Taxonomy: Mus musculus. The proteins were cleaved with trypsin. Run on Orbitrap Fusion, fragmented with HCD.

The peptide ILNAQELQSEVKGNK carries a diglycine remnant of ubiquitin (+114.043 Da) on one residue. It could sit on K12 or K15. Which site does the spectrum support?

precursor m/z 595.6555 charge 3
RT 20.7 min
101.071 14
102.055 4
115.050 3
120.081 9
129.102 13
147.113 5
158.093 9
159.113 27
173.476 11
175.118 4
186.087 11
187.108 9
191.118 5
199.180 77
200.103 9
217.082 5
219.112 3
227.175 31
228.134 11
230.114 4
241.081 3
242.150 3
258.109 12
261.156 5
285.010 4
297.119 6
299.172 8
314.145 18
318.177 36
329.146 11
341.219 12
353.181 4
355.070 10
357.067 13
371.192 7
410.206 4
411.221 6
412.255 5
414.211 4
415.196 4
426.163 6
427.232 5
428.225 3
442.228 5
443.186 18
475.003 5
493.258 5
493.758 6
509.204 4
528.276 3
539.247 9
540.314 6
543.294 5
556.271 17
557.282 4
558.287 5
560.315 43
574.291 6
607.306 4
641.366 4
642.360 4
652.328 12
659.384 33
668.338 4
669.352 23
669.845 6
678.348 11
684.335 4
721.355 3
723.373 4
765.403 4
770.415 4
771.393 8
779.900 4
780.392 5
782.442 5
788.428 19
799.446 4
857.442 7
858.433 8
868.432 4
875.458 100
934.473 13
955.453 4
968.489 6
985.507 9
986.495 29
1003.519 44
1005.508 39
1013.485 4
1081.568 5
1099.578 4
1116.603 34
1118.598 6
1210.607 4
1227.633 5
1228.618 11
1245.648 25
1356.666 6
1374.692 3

Site = K12; peptide = ILNAQELQSEVK(+114.04)GNK. Ion(s) y1 at 147.113 and y3 at 318.177: match for K12, no match for K15.

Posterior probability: 0.99
Assignments:
  101.071 imm(Q)
  102.055 imm(E)
  129.102 y1-H2O
  147.113 y1
  158.093 NA-CO internal
  186.087 NA internal
  199.180 a2
  200.103 AQ internal
  217.082 SE internal
  227.175 b2
  228.134 LN internal
  230.114 QE-CO internal
  242.150 LQ internal
  258.109 QE internal
  261.156 y2
  299.172 LNA internal
  314.145 NAQ internal
  318.177 y3
  329.146 AQE internal
  341.219 b3
  353.181 QEL-H2O internal
  371.192 QEL internal
  412.255 b4
  414.211 K(+114.04)GN internal
  427.232 LNAQ internal
  442.228 AQEL internal
  443.186 NAQE internal
  493.258 y8-H2O^2
  493.758 y8-H2O^2+i
  528.276 EVK(+114.04)G internal
  540.314 b5
  543.294 y4-NH3
  558.287 SEVK(+114.04) internal
  560.315 y4
  641.366 a6
  642.360 y5-NH3
  652.328 b6-NH3
  659.384 y5
  669.352 b6
  678.348 y11-H2O^2
  770.415 y6-H2O
  771.393 y6-NH3
  779.900 y13^2
  782.442 b7
  788.428 y6
  857.442 y7-H2O
  858.433 y7-NH3
  875.458 y7
  985.507 y8-H2O
  986.495 y8-NH3
  1003.519 y8
  1099.578 y9-NH3
  1116.603 y9
  1227.633 y10-H2O
  1228.618 y10-NH3
  1245.648 y10
  1356.666 y11-NH3